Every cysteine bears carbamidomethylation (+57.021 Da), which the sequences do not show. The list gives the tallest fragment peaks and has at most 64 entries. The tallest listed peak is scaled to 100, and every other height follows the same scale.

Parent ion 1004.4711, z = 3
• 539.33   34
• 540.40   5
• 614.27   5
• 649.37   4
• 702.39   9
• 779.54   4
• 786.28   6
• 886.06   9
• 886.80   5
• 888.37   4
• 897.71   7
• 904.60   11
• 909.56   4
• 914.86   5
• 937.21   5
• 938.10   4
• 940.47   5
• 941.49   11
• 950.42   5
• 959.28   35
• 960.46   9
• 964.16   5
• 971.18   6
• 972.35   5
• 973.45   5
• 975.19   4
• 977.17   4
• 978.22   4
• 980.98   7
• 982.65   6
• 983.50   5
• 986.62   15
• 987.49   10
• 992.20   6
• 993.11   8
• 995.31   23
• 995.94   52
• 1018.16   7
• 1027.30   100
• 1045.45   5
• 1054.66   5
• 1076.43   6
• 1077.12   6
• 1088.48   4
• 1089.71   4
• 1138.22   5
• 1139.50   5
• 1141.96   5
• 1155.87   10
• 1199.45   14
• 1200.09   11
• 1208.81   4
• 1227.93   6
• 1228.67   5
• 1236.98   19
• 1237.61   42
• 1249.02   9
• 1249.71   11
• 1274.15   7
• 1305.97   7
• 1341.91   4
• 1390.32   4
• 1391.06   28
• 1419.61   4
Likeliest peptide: SGDAAIVDMVPGKPM[+15.9949]CVESFSDYPPLGR, probability 0.80; alternatively SGDAAIVDMVPGKP[+15.9949]MCVESFSDYPPLGR, probability 0.15
Positional isomers that this scan does not fully resolve.
Peak identities for the first candidate: 539.33: y5, 540.40: y5+i, 614.27: b7, 702.39: y6, 886.06: y15^2, 904.60: y8, 941.49: b10-H2O or y16-NH3^2, 959.28: b10, 960.46: b10+i, 980.98: b19^2, 1027.30: y18^2, 1054.66: b20^2, 1155.87: b22^2, 1199.45: y21^2, 1236.98: b23^2, 1249.02: y22^2, 1391.06: b26^2

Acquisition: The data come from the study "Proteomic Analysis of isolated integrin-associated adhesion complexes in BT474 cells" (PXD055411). Sampled organism(s): Homo sapiens. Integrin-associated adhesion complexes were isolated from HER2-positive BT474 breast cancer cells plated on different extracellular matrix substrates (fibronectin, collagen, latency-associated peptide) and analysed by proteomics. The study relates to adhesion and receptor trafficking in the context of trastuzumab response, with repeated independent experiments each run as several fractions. Isolated adhesion complexes digested to peptides; nanoACQUITY UPLC with 0.1% formic acid/acetonitrile gradient, LTQ-Orbitrap XL, Orbitrap MS at 30,000 resolution, top-12 ion trap MS/MS, dynamic exclusion. Experimental condition: strain: BT474; material: isolated integrin-associated adhesion complexes. Low-resolution MS/MS; allow 0.5 m/z on fragment masses.